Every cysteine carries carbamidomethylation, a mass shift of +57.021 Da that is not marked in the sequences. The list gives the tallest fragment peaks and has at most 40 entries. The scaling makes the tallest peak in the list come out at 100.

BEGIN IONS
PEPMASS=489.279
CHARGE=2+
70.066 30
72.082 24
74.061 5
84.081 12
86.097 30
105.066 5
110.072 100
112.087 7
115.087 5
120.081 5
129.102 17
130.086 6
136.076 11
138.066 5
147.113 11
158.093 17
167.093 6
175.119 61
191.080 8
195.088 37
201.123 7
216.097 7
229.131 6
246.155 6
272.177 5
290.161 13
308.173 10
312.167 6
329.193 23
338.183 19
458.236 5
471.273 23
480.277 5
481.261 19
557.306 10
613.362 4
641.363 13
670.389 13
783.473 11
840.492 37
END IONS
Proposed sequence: HGLIVEPGR, probability 99%
Modifications: none; Calculated mass: 976.5454 Da; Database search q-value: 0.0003; Protein match: Trehalose 6-phosphate phosphatase (otsB, A0ABY3Z1I4); Location: 180-188; Species: Streptomyces rimosus; Neutral mass: 976.543 Da; Residues the ladder does not order: P7-G8
Annotated peaks: immonium H = 110.072 | y1 = 175.119 | y8 = 840.492 | b2 = 195.088 | immonium P = 70.066 | immonium L/I = 86.097 | immonium V = 72.082 | y3 = 329.193 | y1-NH3 = 158.093 | b3-H2O = 290.161 | y6 = 670.389 | y7 = 783.473 | y5 = 557.306 | b3 = 308.173 | immonium R-NH3 = 112.087 | y3-NH3 = 312.167 | a2 = 167.093 | y4 = 458.236 | parent-H2O++ = 480.277

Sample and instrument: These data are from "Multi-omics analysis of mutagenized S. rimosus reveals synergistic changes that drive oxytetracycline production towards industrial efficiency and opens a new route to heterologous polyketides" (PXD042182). Species: Streptomyces rimosus subsp. rimosus. Recorded for this sample: material: cells. Proteins were subjected to digestion with trypsin. Acquisition was done on Q Exactive HF. Note that fragments of known charge are reported as if singly charged.